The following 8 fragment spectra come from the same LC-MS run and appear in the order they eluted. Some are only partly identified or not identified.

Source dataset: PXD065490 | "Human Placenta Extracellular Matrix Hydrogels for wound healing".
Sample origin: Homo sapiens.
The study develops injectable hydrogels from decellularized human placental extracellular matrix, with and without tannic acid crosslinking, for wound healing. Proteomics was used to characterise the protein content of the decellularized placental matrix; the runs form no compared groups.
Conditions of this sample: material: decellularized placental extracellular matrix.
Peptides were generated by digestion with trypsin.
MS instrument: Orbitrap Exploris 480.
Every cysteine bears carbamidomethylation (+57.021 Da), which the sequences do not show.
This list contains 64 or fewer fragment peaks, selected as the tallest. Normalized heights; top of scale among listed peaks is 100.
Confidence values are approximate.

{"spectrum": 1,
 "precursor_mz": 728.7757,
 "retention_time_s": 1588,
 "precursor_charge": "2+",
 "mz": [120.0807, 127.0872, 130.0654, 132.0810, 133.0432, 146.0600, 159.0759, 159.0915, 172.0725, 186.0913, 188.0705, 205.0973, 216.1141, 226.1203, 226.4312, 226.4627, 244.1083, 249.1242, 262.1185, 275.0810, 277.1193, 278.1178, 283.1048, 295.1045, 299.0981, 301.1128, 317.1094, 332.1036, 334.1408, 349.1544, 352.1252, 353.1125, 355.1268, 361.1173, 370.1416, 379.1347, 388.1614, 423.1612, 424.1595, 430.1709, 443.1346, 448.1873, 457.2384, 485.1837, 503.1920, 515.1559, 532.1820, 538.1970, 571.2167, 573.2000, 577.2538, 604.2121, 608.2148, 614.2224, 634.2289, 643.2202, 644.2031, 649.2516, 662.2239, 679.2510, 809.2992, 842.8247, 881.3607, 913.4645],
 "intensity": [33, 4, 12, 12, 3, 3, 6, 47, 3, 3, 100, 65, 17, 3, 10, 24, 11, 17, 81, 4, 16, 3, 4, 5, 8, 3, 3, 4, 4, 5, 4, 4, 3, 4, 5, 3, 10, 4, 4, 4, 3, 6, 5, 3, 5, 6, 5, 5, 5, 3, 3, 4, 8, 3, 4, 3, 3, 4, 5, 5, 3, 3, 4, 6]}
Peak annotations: 205.0973 (y1 +W), 262.1185 (y2 +G), 349.1544 (y3 +S), 649.2516 (y6 +QDG), 277.1193 (b2 +FE), 334.1408 (b3 +G), 448.1873 (b4 +N), 608.2148 (b5 +C), 679.2510 (b6 +A), 244.1083 (y2-18), 388.1614 (y4-18), 503.1920 (y5-18), 430.1709 (b4-18), 662.2239 (b6-17), 249.1242 (a2), 172.0725 (int(GN)), 275.0810 (int(NC)), 283.1048 (int(EGN-18)), 301.1128 (int(EGN)), 317.1094 (int(DGSG)), 332.1036 (int(GNC)), 361.1173 (int(CAE)), 120.0807 (F immonium), 133.0432 (C(cam) immonium), 159.0915 (W immonium)
Sequence: FEGNCAEQDGSGW - very high
Explained intensity: 53% | Precursor neutral mass: 1455.537 Da

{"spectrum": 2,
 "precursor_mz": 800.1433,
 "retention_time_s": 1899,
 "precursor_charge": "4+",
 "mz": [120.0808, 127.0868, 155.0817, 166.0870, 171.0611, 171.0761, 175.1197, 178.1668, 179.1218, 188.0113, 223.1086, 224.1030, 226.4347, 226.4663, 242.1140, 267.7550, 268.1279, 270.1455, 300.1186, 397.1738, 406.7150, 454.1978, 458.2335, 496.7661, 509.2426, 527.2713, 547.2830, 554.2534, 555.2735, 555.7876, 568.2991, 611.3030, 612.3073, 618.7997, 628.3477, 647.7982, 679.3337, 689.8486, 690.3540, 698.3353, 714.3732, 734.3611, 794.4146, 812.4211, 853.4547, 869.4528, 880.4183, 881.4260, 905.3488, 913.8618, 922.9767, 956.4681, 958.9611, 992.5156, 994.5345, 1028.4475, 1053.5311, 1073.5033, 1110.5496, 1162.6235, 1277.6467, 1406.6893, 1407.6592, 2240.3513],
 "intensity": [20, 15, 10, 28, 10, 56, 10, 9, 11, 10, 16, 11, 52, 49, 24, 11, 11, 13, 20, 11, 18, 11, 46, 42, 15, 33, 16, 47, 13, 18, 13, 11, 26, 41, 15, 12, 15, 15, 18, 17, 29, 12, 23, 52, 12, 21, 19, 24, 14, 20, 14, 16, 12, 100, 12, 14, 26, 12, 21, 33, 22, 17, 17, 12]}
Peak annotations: 175.1197 (y1 +R), 458.2335 (y4 +PGE), 628.3477 (y6 +GL), 812.4211 (y8 +PS), 406.7150 (y8^2+), 869.4528 (y9 +G), 956.4681 (y10 +S), 1053.5311 (y11 +P), 527.2713 (y11^2+), 1110.5496 (y12 +G), 555.7876 (y12^2+), 155.0817 (b2 +GP), 242.1140 (b3 +S), 509.2426 (b6 +GPP[+15.9949]), 880.4183 (b20^2+), 611.3030 (y6-17), 698.3353 (y7-17), 794.4146 (y8-18), 224.1030 (b3-18), 127.0868 (a2), 268.1279 (int(GPP[+15.9949])), 270.1455 (int(P[+15.9949]GV)), 300.1186 (int(GEP[+15.9949]))
Sequence: GPSGPP[+15.9949]GPDGNKGEP[+15.9949]GVVGAVGTAGPSGPSGLPGER - very low
Precursor neutral mass: 3196.544 Da

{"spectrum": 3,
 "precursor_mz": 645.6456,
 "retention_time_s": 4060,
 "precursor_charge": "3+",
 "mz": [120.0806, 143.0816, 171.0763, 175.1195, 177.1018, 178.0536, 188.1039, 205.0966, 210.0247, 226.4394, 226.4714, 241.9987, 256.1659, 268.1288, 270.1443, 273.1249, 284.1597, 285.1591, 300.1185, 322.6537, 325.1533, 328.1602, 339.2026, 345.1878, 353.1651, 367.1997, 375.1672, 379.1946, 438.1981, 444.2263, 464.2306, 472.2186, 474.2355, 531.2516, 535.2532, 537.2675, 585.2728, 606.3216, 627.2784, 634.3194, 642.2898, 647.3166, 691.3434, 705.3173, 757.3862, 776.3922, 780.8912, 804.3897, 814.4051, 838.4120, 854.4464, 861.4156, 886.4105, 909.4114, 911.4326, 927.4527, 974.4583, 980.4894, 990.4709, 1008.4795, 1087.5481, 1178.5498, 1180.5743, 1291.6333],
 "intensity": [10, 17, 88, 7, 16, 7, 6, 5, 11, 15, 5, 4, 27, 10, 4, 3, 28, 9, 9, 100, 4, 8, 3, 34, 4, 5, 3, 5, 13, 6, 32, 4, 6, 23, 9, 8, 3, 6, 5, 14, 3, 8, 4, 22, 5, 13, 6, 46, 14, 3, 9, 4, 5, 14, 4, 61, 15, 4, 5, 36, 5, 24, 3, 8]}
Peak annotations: 175.1195 (y1 +R), 345.1878 (y3 +P[+15.9949]G), 474.2355 (y4 +E), 531.2516 (y5 +G), 322.6537 (y6^2+ +P[+15.9949]), 757.3862 (y7 +L), 379.1946 (y7^2+), 814.4051 (y8 +G), 927.4527 (y9 +P[+15.9949]), 464.2306 (y9^2+), 780.8912 (y16^2+), 205.0966 (b2 +GF), 375.1672 (b4 +P[+15.9949]G), 472.2186 (b5 +P), 585.2728 (b6 +P[+15.9949]), 642.2898 (b7 +G), 909.4114 (b10 +PP[+15.9949]G), 1008.4795 (b11 +V), 1178.5498 (b13 +P[+15.9949]G), 1291.6333 (b14 +L), 328.1602 (y3-17), 627.2784 (y6-17), 990.4709 (b11-18), 177.1018 (a2), 444.2263 (a5), 980.4894 (a11), 143.0816 (int(P[+15.9949]G-28)), 171.0763 (int(P[+15.9949]G)), 268.1288 (int(P[+15.9949]GP)), 270.1443 (int(P[+15.9949]GV)), 284.1597 (int(P[+15.9949]GL)), 300.1185 (int(P[+15.9949]GE)), 325.1533 (int(GPP[+15.9949]G)), 367.1997 (int(PP[+15.9949]GV)), 438.1981 (int(P[+15.9949]GPP[+15.9949]G)), 535.2532 (int(P[+15.9949]GPP[+15.9949]GP)), 537.2675 (int(P[+15.9949]GPP[+15.9949]GV)), 120.0806 (F immonium)
Sequence: GFP[+15.9949]GPP[+15.9949]GPP[+15.9949]GVP[+15.9949]GLP[+15.9949]GEP[+15.9949]GR - moderate
Precursor neutral mass: 1933.915 Da

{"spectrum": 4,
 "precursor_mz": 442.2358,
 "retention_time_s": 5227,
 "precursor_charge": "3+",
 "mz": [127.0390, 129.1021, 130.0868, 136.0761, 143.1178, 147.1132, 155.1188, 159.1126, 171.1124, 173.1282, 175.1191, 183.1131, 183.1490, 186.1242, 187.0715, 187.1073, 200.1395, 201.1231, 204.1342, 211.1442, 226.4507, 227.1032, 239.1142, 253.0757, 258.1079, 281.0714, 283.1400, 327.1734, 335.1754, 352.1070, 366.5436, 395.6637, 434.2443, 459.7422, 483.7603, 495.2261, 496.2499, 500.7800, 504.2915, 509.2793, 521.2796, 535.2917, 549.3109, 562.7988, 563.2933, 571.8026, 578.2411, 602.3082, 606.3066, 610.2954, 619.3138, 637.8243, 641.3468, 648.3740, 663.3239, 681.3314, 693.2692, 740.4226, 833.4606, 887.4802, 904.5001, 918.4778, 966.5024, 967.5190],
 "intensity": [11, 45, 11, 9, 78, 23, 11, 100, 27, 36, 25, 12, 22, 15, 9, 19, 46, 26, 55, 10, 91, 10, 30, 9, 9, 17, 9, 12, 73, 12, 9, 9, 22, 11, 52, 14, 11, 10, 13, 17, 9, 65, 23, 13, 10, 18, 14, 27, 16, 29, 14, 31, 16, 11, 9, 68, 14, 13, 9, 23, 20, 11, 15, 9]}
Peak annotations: 175.1191 (y1 +R), 504.2915 (y4 +SNK), 641.3468 (y5 +H), 740.4226 (y6 +V), 966.5024 (y8 +PE), 483.7603 (y8^2+), 562.7988 (y10^2+ +GT), 606.3066 (y11^2+ +S), 201.1231 (b2 +LS), 183.1131 (b2-18), 173.1282 (a2)
Sequence: LSGTPEVHSNKR - very high
Explained intensity: 16% | Precursor neutral mass: 1323.686 Da

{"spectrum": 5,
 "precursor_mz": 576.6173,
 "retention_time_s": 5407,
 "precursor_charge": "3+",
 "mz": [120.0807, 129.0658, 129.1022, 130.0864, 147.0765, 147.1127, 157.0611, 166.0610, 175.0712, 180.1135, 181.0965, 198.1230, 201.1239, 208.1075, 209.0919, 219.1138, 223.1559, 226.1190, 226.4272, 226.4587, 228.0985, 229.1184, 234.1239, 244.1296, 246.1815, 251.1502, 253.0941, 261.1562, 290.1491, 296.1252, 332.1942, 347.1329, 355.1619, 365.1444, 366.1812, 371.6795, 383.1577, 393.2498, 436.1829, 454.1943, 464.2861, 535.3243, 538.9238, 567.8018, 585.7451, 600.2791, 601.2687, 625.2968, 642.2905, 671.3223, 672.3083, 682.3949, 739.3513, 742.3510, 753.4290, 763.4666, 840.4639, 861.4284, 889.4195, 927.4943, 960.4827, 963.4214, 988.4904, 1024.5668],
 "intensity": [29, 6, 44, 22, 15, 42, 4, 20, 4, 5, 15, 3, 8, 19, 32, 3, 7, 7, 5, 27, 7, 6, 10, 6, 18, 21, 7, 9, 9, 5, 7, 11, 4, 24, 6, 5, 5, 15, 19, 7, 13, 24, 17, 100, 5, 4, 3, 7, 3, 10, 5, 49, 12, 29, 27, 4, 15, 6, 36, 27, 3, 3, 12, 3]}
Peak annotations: 147.1127 (y1 +K), 261.1562 (y2 +N), 332.1942 (y3 +A), 963.4214 (y8), 625.2968 (y11^2+ +TGK), 739.3513 (y13^2+ +DI), 538.9238 (y14^3+ +H), 251.1502 (b2 +IH), 366.1812 (b3 +D), 642.2905 (b11^2+), 129.1022 (y1-18), 130.0864 (y1-17), 244.1296 (y2-17), 223.1559 (a2)
Sequence: IHDITGKDCQDIANK - very high
Explained intensity: 22% | Precursor neutral mass: 1726.830 Da

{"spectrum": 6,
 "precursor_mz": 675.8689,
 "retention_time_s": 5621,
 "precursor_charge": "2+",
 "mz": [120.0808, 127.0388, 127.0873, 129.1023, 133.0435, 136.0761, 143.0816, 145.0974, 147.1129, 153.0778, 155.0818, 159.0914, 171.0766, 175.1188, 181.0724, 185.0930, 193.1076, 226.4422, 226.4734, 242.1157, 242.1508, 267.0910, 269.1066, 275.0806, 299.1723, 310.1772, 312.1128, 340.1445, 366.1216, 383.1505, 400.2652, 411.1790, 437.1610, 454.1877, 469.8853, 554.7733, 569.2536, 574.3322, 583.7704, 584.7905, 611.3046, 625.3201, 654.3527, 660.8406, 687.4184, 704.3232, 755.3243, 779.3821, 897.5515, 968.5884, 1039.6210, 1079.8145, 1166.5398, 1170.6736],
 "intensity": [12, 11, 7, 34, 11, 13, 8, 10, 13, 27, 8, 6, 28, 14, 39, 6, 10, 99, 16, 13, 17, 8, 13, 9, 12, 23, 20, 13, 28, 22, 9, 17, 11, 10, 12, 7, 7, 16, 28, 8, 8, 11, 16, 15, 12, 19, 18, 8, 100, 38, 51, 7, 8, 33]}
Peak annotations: 175.1188 (y1 +R), 574.3322 (y5), 687.4184 (y6 +I), 897.5515 (y8 +PL), 968.5884 (y9 +A), 1039.6210 (y10 +A), 1170.6736 (y11 +M), 181.0724 (b1 +[+43.0058]-H), 312.1128 (b2 +M), 383.1505 (b3 +A), 454.1877 (b4 +A), 153.0778 (a1), 299.1723 (int(IGQ))
Sequence: [+43.0058]-HMAAPLIGQLTR - high
Explained intensity: 39% | Precursor neutral mass: 1349.723 Da

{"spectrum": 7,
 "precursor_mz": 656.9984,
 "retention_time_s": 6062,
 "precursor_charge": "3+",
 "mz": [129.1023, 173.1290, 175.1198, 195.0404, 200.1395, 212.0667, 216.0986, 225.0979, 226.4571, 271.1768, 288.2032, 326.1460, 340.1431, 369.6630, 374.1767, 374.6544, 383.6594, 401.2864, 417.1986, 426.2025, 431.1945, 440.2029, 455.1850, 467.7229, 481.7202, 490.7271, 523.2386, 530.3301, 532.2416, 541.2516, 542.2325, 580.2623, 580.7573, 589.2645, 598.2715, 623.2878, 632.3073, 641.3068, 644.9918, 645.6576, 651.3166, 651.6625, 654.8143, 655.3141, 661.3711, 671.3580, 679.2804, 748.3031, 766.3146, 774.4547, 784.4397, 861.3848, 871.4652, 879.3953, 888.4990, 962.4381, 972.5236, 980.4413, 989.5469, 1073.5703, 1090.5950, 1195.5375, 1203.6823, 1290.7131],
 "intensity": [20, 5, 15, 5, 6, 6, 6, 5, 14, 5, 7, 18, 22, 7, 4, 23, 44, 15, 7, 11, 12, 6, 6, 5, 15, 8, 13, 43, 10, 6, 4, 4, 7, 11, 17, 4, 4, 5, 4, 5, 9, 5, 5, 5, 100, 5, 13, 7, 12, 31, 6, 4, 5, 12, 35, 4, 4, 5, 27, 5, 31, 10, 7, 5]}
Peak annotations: 175.1198 (y1 +R), 288.2032 (y2 +L), 401.2864 (y3 +I), 530.3301 (y4 +E), 661.3711 (y5 +M), 774.4547 (y6 +I), 888.4990 (y7 +N), 989.5469 (y8 +T), 1090.5950 (y9 +T), 1203.6823 (y10 +L), 1290.7131 (y11 +S), 212.0667 (b2 +N[-17.0265]N), 455.1850 (b4 +KD), 679.2804 (b6 +SH), 340.1431 (b6^2+), 766.3146 (b7 +S), 383.6594 (b7^2+), 879.3953 (b8 +L), 440.2029 (b8^2+), 980.4413 (b9 +T), 490.7271 (b9^2+), 541.2516 (b10^2+ +T), 1195.5375 (b11 +N), 598.2715 (b11^2+), 654.8143 (b12^2+ +I), 271.1768 (y2-17), 871.4652 (y7-17), 972.5236 (y8-17), 1073.5703 (y9-17), 195.0404 (b2-17), 748.3031 (b7-18), 374.6544 (b7-18^2+), 861.3848 (b8-18), 431.1945 (b8-18^2+), 962.4381 (b9-18), 481.7202 (b9-18^2+), 532.2416 (b10-18^2+), 589.2645 (b11-18^2+), 216.0986 (int(TN)), 225.0979 (int(SH)), 374.1767 (int(IME)), 655.3141 (b12^2+ 13C)
Sequence: N[-17.0265]NKDSHSLTTNIMEILR - very low; else NN[-17.0265]KDSHSLTTNIMEILR - very low
The peaks do not settle the modification site.
Precursor neutral mass: 1967.973 Da

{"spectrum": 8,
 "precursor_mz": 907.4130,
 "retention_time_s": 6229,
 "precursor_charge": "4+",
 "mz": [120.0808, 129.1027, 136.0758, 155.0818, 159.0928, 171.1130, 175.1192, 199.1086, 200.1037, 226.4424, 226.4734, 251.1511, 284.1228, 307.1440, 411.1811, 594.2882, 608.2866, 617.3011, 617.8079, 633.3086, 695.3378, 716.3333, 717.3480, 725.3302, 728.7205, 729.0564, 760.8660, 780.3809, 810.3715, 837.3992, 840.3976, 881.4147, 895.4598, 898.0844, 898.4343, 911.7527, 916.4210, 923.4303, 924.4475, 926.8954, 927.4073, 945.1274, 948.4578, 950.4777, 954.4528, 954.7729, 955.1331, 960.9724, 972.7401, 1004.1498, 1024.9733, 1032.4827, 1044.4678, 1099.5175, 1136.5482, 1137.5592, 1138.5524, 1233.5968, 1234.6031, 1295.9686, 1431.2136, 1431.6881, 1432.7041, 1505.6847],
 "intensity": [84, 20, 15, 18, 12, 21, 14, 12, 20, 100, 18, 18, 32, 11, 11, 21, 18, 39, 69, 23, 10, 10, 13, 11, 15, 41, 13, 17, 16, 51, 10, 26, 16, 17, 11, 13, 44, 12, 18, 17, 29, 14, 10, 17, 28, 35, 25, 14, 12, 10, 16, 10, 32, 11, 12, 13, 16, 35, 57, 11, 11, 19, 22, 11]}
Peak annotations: 307.1440 (y2 +CK), 594.2882 (y5 +SSI), 695.3378 (y6 +T), 810.3715 (y7 +D), 881.4147 (y8 +A), 1044.4678 (y9 +Y), 251.1511 (b2 +IH), 411.1811 (b3 +C), 716.3333 (b6 +PAH), 926.8954 (b15^2+), 1024.9733 (b17^2+ +PV), 129.1027 (y1-18), 120.0808 (F immonium), 136.0758 (Y immonium), 159.0928 (W immonium)
Sequence: IHCPAHCKDEPSYWAPVFGTNIYADTSSICK picked at isotope +2 - low; else IHCPAHCKDEPSYWAPVFGTN[+0.9840]IYADTSSICK picked at isotope +1 - low
Either deamidation, or the instrument picked a heavier isotope.
Precursor neutral mass: 3625.623 Da (M+2 peak)